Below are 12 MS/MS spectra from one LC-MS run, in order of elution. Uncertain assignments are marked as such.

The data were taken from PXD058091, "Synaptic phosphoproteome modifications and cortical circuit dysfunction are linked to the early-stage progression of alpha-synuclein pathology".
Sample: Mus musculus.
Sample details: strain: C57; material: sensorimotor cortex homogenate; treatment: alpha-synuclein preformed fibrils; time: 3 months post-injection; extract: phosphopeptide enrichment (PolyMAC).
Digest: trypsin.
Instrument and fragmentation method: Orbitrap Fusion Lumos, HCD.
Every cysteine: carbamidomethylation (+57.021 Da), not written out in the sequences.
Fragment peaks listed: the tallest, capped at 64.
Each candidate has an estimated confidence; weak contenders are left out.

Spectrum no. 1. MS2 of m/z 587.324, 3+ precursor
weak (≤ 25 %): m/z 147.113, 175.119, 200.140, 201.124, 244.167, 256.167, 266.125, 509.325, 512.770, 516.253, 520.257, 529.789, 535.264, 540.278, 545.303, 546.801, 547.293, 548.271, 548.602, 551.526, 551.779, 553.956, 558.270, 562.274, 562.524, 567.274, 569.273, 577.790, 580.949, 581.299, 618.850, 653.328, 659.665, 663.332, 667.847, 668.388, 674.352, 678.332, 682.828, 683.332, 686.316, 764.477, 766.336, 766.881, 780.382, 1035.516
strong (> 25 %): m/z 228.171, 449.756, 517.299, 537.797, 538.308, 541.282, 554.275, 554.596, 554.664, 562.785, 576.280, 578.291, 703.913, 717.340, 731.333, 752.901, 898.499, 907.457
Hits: no confident match

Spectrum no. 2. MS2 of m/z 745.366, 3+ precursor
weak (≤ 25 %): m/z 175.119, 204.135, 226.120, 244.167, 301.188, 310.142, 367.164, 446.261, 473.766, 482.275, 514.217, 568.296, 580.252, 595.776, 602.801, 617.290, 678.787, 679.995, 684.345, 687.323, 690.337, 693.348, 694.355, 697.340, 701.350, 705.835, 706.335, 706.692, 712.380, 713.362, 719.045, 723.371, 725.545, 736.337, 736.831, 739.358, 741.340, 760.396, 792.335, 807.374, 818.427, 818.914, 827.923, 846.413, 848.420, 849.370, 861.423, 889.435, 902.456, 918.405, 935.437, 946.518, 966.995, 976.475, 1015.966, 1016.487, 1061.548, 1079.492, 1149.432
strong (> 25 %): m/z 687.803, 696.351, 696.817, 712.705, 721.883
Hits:
- SESHRKSLGSGESESESRPGK at M+3	medium
What each peak is: y2 = 204.135 | y3 = 301.188 | b5-NH3 = 580.252 | b14++ = 736.337 | y7 = 760.396 | y8 = 889.435 | y9 = 976.475

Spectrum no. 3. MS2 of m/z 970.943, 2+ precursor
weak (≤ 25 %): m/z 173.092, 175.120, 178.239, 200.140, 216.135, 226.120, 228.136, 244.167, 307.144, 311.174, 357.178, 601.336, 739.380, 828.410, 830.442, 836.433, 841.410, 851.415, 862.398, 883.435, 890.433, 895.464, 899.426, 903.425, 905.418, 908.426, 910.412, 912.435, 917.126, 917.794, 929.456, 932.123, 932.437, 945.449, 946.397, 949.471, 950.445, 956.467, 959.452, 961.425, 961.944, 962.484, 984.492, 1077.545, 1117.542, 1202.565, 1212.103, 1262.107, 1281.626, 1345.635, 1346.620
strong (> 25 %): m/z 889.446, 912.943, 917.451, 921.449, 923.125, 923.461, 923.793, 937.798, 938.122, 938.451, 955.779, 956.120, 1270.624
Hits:
- AKEVS[+79.9663]PMSAPNM[+15.9949]PSIER at M+1	medium
What each peak is: y1 = 175.120 | b2 = 200.140 | b3-H2O = 311.174 | y5 = 601.336 | y7 = 862.398 | b9-H3PO4 = 883.435 | y8-CH4SO = 895.464 | precursor-H3PO4++ = 921.449 | y8 = 959.452 | precursor-H2O++ = 961.425 | precursor-NH3++ = 961.944 | y10 = 1117.542 | y12-CH4SO = 1281.626 | y12 = 1345.635

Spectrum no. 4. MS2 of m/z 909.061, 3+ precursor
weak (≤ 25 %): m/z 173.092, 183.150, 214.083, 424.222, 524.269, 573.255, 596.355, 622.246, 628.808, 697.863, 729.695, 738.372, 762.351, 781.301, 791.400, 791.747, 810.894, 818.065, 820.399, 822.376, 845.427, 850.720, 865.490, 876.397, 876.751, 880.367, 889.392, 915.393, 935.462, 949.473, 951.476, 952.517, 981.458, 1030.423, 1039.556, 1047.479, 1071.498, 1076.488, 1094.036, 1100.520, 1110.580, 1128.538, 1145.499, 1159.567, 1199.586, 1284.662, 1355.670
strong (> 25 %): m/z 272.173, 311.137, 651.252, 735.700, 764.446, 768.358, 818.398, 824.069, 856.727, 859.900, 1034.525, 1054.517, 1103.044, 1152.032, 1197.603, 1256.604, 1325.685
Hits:
- NHDSS[+79.9663]QPTT[+79.9663]PSQSSASSTPAPNLPR at M+1	very low
- NHDS[+79.9663]SQPTT[+79.9663]PSQSSASSTPAPNLPR at M+1	very low
- NHDSS[+79.9663]QPTTPS[+79.9663]QSSASSTPAPNLPR at M+1	very low
- NHDSS[+79.9663]QPT[+79.9663]TPSQSSASSTPAPNLPR at M+1	very low
These differ only in where the modification sits.
What each peak is (top candidate): y2 = 272.173 | y5 = 596.355 | b6-H3PO4 = 651.252 | y14-H2O++ = 697.863 | y7 = 764.446 | y8 = 865.490 | y9 = 952.517 | y10 = 1039.556 | y11 = 1110.580 | y12 = 1197.603 | y13 = 1284.662

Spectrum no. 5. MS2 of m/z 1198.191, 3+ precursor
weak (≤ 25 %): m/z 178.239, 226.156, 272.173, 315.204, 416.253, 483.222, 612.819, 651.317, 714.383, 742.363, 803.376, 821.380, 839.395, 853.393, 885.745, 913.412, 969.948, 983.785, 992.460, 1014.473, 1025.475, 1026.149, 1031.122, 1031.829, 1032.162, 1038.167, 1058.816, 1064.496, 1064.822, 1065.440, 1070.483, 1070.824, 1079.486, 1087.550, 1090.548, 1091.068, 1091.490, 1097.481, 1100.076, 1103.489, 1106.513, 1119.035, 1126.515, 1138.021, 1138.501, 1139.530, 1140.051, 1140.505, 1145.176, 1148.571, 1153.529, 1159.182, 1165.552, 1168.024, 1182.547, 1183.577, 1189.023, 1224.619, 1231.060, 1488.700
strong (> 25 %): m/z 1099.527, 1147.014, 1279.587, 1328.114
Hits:
- GTPSGT[+79.9663]PATSPPPAPPCPQDDCVHGSAAQASATAPR at M+1	very low
- GT[+79.9663]PSGTPATSPPPAPPCPQDDCVHGSAAQASATAPR at M+1	very low
- GTPSGTPATS[+79.9663]PPPAPPCPQDDCVHGSAAQASATAPR at M+1	very low
- GTPS[+79.9663]GTPATSPPPAPPCPQDDCVHGSAAQASATAPR at M+1	very low
These differ only in where the modification sits.
What each peak is (top candidate): y2 = 272.173 | b6-H3PO4 = 483.222 | y13++ = 612.819 | b8-H3PO4 = 651.317 | y15++ = 742.363 | b10-H3PO4 = 839.395 | y19++ = 969.948 | y12 = 1087.550 | y22-H2O++ = 1138.021 | y22-NH3++ = 1138.501 | y34+++ = 1145.176 | y22++ = 1147.014 | y23++ = 1182.547 | y13 = 1224.619 | y24++ = 1231.060 | y25++ = 1279.587 | y26++ = 1328.114

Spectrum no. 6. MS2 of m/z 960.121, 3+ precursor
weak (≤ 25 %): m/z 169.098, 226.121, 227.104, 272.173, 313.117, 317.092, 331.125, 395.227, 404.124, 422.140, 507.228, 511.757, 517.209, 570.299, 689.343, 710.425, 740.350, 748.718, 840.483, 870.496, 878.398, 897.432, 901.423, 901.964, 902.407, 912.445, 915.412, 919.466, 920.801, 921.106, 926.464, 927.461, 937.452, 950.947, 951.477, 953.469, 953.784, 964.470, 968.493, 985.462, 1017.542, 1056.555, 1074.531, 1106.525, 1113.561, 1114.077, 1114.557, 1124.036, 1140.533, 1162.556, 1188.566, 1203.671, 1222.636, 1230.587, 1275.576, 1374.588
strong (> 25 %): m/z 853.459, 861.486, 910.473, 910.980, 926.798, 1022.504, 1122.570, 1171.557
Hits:
- SSCSLPPSLTTSTLASPS[+79.9663]PPSSGHSTPR at M+2	low
- SSCSLPPSLTTSTLAS[+79.9663]PSPPSSGHSTPR at M+2	very low
These differ only in where the modification sits.
What each peak is (top candidate): y2 = 272.173 | b3-H2O = 317.092 | b4-H2O = 404.124 | b4 = 422.140 | y10++ = 511.757 | b5-H2O = 517.209 | y26+++ = 901.423 | y18-NH3++ = 915.412 | precursor-H3PO4+++ = 926.798 | y10 = 1022.504 | y23-H3PO4++ = 1122.570 | y23-H2O++ = 1162.556 | y23++ = 1171.557 | y25-H3PO4++ = 1222.636

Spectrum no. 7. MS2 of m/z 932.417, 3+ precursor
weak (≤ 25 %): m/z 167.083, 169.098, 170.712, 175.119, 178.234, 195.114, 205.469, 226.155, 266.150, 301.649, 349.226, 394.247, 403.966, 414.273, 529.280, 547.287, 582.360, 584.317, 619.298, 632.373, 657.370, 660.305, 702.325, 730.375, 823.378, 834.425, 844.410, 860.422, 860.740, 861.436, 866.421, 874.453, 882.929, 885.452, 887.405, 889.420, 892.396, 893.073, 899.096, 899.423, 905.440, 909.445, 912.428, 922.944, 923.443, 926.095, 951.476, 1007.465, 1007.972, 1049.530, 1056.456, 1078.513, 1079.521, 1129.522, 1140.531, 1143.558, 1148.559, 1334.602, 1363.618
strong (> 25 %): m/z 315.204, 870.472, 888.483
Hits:
- KPPAPPS[+79.9663]PVQSQS[+79.9663]PSTNWS[+79.9663]PAVPAK	medium
- KPPAPPS[+79.9663]PVQSQSPS[+79.9663]TNWS[+79.9663]PAVPAK	very low
These differ only in where the modification sits.
What each peak is (top candidate): b2 = 226.155 | internal PPA = 266.150 | y3 = 315.204 | b4 = 394.247 | y4 = 414.273 | y6 = 582.360 | b7-H3PO4 = 657.370 | y13-H3PO4++ = 702.325 | y17-H3PO4++ = 923.443 | b9 = 951.476 | b10 = 1079.521 | b11-H2O = 1148.559 | y12 = 1334.602

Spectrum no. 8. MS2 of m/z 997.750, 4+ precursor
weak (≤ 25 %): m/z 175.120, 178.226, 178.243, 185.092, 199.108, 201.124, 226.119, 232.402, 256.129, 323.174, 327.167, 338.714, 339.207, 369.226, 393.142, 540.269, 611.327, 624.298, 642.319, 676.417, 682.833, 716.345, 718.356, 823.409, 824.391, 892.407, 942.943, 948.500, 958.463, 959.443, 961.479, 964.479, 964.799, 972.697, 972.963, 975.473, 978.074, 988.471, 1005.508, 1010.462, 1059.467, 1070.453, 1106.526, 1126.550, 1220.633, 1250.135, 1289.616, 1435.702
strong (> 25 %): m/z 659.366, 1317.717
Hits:
- GFGPSILQNETYGAILSGS[+79.9663]PPSSQSIPPSTTSAPPLPPR at M+2	very low
- GFGPSILQNETYGAILS[+79.9663]GSPPSSQSIPPSTTSAPPLPPR at M+2	very low
- GFGPSILQNETYGAILSGSPPS[+79.9663]SQSIPPSTTSAPPLPPR at M+2	very low
- GFGPSILQNETYGAILSGSPPSS[+79.9663]QSIPPSTTSAPPLPPR at M+2	very low
These differ only in where the modification sits.
What each peak is (top candidate): y1 = 175.120 | internal PS = 185.092 | internal SI = 201.124 | internal SAP = 256.129 | y6++ = 338.714 | y3 = 369.226 | y13++ = 659.366 | y6 = 676.417 | b11-H2O = 1126.550 | b12-H2O = 1289.616 | y13 = 1317.717 | b14 = 1435.702

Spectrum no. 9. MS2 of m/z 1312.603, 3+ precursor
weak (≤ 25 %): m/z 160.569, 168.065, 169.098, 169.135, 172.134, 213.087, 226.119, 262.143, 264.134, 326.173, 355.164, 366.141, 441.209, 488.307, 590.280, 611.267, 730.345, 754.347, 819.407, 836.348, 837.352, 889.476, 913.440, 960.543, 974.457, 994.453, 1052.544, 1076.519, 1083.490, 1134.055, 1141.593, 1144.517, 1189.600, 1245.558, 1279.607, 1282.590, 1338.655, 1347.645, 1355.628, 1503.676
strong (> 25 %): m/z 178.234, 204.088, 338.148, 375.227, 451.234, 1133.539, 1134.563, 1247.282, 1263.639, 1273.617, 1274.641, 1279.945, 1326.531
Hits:
- AEHICTYSLS[+79.9663]PSELPVASVEKDSPES[+79.9663]PFEVIIDK at M+2	very low
- AEHICTYS[+79.9663]LSPSELPVASVEKDSPES[+79.9663]PFEVIIDK at M+2	very low
- AEHICTYSLS[+79.9663]PSELPVASVEKDS[+79.9663]PESPFEVIIDK at M+2	very low
- AEHICTYS[+79.9663]LSPSELPVASVEKDS[+79.9663]PESPFEVIIDK at M+2	very low
These differ only in where the modification sits.
What each peak is (top candidate): b3-H2O++ = 160.569 | b4++ = 226.119 | y2 = 262.143 | b3 = 338.148 | y3 = 375.227 | b4 = 451.234 | y4 = 488.307 | b5 = 611.267 | y8 = 960.543 | y19-NH3++ = 1076.519 | y20++ = 1133.539 | b10-H3PO4 = 1144.517 | b23-NH3++ = 1282.590

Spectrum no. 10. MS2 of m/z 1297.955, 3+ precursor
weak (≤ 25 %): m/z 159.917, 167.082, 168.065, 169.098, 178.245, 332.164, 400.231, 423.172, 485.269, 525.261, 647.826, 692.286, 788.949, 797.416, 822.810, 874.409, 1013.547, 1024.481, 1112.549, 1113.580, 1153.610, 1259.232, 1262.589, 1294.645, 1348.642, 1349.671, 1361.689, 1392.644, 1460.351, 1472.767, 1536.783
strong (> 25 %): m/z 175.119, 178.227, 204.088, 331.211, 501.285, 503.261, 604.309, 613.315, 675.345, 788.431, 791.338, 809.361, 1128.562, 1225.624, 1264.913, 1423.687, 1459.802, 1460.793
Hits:
- VYCVEGTPINFSTATSLSDLTIES[+79.9663]PPNELATGDGVR at M+1	fairly high
What each peak is: y1 = 175.119 | y3 = 331.211 | b3 = 423.172 | y5 = 503.261 | y6 = 604.309 | y12++ = 613.315 | y13-H3PO4++ = 647.826 | y7 = 675.345 | y8 = 788.431 | b7-H2O = 791.338 | b7 = 809.361 | y11 = 1128.562 | y12 = 1225.624 | y13-H3PO4 = 1294.645 | y14-H3PO4 = 1423.687 | y15-H3PO4 = 1536.783

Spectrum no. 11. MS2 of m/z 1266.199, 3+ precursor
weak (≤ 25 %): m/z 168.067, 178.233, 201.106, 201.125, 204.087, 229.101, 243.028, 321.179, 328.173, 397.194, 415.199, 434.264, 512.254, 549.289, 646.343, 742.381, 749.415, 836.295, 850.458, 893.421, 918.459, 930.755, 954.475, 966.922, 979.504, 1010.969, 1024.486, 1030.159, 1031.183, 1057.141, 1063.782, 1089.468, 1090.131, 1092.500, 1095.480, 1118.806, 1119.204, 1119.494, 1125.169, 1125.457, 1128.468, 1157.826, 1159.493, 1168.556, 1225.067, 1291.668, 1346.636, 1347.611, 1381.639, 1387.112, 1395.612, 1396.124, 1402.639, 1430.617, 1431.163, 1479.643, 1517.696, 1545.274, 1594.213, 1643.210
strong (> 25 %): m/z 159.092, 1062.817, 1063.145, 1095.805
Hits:
- DLWPMVS[+79.9663]PEDTQS[+79.9663]LS[+79.9663]FSEESPSKETSLDISSK	medium
- DLWPMVS[+79.9663]PEDT[+79.9663]QSLS[+79.9663]FSEESPSKETSLDISSK	very low
- DLWPMVS[+79.9663]PEDT[+79.9663]QS[+79.9663]LSFSEESPSKETSLDISSK	very low
These differ only in where the modification sits.
What each peak is (top candidate): immonium W = 159.092 | a2 = 201.125 | y3 = 321.179 | internal PMV = 328.173 | b3-H2O = 397.194 | b3 = 415.199 | y4 = 434.264 | b4 = 512.254 | y5 = 549.289 | y12++ = 646.343 | y7 = 749.415 | y8 = 850.458 | y9 = 979.504 | y20++ = 1159.493 | y22-H3PO4++ = 1225.067 | y12 = 1291.668 | b12-H3PO4 = 1381.639 | y25-H3PO4++ = 1395.612 | y25-H3PO4++ M+1 = 1396.124

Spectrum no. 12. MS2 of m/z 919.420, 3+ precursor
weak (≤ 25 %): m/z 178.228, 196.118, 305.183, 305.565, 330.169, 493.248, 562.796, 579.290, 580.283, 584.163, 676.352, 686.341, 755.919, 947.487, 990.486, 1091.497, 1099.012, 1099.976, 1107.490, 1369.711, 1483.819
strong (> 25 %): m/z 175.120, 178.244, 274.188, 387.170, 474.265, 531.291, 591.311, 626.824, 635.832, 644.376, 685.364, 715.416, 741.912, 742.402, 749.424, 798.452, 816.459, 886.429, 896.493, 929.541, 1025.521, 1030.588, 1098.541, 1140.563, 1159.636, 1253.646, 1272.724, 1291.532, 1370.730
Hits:
- ESETFSDSS[+79.9663]PIEIIDEFPTFVSAK at M+1	very low
- ES[+79.9663]ETFSDSSPIEIIDEFPTFVSAK at M+1	very low
- ESET[+79.9663]FSDSSPIEIIDEFPTFVSAK at M+1	very low
- ESETFS[+79.9663]DSSPIEIIDEFPTFVSAK at M+1	very low
These differ only in where the modification sits.
What each peak is (top candidate): y3 = 305.183 | y7 = 749.424 | precursor-H3PO4+++ = 886.429 | y8 = 896.493 | y10 = 1140.563 | y11 = 1253.646 | b12-H3PO4 = 1291.532